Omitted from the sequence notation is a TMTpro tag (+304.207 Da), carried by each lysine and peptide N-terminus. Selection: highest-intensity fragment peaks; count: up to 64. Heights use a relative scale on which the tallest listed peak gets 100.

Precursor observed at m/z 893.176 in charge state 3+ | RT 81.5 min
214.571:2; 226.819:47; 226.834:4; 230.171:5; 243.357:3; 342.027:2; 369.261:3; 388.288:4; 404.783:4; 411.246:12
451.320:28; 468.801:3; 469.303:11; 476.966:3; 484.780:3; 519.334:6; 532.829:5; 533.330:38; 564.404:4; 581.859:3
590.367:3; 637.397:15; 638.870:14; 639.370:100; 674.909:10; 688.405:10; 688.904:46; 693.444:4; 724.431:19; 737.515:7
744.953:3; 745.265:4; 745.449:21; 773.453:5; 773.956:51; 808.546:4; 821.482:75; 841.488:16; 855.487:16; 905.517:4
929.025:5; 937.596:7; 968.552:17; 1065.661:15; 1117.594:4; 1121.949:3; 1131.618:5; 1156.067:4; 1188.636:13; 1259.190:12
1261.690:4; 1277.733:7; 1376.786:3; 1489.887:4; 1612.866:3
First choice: KAEQPDVIGYFPSWK [confident]
Modifications: only the fixed ones
Formula: C108[13C]21H196N22[15N]6O32
Backbone bonds with an ion: 14 of 14
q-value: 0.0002
Protein match: ABC-type transporter, periplasmic component (Bd0597, Q6MQ83)
Position in protein: 74-88
Peak annotations: 369.261 is b1++ | 404.783 is b2++ | 411.246 is y4++ | 451.320 is y1 | 469.303 is b3++ | 484.780 is y5++ | 533.330 is b4++ | 581.859 is b5++ | 637.397 is y2 | 639.370 is b6++ | 688.904 is b7++ | 724.431 is y3 | 737.515 is b1 | 745.449 is b8++ | 773.956 is b9++ | 808.546 is b2 | 821.482 is y4 | 855.487 is b10++ | 929.025 is b11++ | 937.596 is b3 | 968.552 is y5 | 1065.661 is b4 | 1131.618 is y6 | 1188.636 is y7 | 1277.733 is b6 | 1489.887 is b8 | 1612.866 is y11

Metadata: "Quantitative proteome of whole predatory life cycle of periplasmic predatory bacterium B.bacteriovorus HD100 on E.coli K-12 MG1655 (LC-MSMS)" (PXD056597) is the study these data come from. Derived from Bdellovibrio bacteriovorus HD100. Conditions of this sample: strain: HD100 and K-12 MG1655; material: cell pellet; genotype: wild type; medium: Ca/HEPES buffer. Proteins were subjected to digestion with trypsin. The data come from Orbitrap Fusion Lumos.